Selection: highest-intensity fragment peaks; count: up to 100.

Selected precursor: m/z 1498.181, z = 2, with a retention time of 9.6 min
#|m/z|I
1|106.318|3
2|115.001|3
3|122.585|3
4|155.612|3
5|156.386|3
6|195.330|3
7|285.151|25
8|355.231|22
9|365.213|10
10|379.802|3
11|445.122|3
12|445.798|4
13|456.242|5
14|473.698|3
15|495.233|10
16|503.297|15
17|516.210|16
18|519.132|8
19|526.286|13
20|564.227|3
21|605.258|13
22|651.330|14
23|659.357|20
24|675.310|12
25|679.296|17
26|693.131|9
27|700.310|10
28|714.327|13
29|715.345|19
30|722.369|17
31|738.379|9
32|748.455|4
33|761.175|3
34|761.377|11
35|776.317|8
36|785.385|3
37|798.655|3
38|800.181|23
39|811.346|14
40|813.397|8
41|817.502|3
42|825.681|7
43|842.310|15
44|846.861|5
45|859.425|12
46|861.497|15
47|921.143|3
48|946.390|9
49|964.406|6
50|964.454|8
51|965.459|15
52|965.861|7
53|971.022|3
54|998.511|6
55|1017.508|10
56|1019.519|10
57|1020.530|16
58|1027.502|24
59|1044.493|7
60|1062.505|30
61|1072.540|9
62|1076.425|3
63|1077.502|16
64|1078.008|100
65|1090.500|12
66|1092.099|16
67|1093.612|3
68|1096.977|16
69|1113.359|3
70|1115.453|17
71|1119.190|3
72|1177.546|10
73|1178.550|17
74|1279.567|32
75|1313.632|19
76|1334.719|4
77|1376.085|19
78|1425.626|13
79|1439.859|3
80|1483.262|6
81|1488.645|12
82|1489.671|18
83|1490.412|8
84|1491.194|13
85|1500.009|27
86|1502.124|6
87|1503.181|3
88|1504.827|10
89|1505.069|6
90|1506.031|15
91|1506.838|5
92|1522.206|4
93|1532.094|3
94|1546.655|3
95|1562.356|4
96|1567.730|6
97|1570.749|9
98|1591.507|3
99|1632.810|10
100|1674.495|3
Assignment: LAGIEDDVNVSEADAAFTDPDQAEEFVK
Estimated probability: 90%
PTMs: none; Intensity explained: 19%; Bonds covered: 11 of 27; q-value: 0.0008; From protein: Fructose-bisphosphate aldolase (Cthe_0349, A3DCA8); Location: 138-165; Measured neutral mass: 2994.347 Da
What each peak is:
* 1062.505 = y9
* 355.231 = b4
* 1313.632 = b13
* 1489.671 = parent-NH3++
* 722.369 = y6
* 965.459 = y8
* 651.330 = y5
* 714.327 = b7
* 1425.626 = y12
* 1177.546 = y10
* 1570.749 = b16
* 813.397 = b8
* 1044.493 = y9-H2O
* 1567.730 = y14

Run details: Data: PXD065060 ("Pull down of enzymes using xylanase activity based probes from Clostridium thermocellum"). The sample originates from Acetivibrio thermocellus DSM 2360. Activity-based probe pull-down of xylanases from Clostridium thermocellum secretome grown on cellobiose. Secretomes were reacted with biotinylated probes 1-6-Bio or DMSO control, enriched on streptavidin beads and analysed by quantitative proteomics. Recorded for this sample: strain: DSM 2360; material: secretome; medium: MTC medium with cellobiose. enzyme=trypsin. Acquisition instrument: timsTOF HT.